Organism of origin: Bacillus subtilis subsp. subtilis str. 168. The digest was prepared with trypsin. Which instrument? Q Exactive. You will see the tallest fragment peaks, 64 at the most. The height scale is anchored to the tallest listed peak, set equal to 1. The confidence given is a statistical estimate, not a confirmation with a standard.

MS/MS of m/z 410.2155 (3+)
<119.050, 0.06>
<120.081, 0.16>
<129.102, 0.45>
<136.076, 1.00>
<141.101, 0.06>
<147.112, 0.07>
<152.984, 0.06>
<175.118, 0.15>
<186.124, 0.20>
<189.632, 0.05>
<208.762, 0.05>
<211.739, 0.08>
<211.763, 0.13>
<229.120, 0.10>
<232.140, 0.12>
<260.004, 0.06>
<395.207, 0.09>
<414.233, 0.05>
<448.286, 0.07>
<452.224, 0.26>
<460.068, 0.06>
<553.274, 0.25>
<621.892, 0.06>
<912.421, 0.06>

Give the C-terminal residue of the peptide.
The residue is arginine (R).

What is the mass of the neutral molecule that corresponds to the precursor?
A neutral mass of 1227.625 Da follows from (m/z − 1.00728) × 3.

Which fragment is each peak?
136.076 [Y immonium], 141.101 [b3-18^2], 175.118 [y1], 186.124 [b2], 232.140 [y2], 414.233 [b4], 452.224 [y4], 553.274 [y5], 912.421 [y8-18]

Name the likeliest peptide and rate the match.
GKIDVYTGYGR [almost certain, 99%]